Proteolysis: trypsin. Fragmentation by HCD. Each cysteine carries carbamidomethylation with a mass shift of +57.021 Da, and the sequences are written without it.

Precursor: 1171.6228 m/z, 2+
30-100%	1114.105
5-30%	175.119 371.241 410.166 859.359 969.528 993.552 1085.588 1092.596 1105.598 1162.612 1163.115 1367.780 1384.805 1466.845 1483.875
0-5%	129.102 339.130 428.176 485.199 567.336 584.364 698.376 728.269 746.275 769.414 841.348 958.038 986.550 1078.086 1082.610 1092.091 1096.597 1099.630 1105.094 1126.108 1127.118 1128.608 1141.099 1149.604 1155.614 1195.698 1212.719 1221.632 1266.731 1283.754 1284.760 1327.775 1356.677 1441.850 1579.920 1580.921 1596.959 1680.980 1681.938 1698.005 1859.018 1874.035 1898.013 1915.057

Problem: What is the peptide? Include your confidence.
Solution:
#1 DGPSAGCTIVTALLSLAMGRPVR	99%

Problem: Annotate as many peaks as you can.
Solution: 175.119 y1 +R, 371.241 y3 +PV, 584.364 y5 +GR, 986.550 y9, 1099.630 y10 +L, 1212.719 y11 +L, 1283.754 y12 +A, 1384.805 y13 +T, 1483.875 y14 +V, 1596.959 y15 +I, 1698.005 y16 +T, 1915.057 y18 +GC, 958.038 y18++, 993.552 y19++ +A, 1085.588 y21++ +PS, 1114.105 y22++ +G, 428.176 b5, 485.199 b6 +G, 746.275 b8 +CT, 859.359 b9 +I, 1356.677 b14, 567.336 y5-NH3, 698.376 y6-NH3, 769.414 y7-NH3, 969.528 y9-NH3, 1082.610 y10-NH3, 1195.698 y11-NH3, 1266.731 y12-NH3, 1367.780 y13-NH3, 1466.845 y14-NH3, 1579.920 y15-NH3, 1680.980 y16-NH3, 1898.013 y18-NH3, 1105.094 y22-H2O++, 1105.598 y22-NH3++, 339.130 b4-H2O, 410.166 b5-H2O, 728.269 b8-H2O, 841.348 b9-H2O, 1162.612 p-H2O++, 1163.115 p-NH3++, 1284.760 y12 isotope, 1580.921 y15-NH3 isotope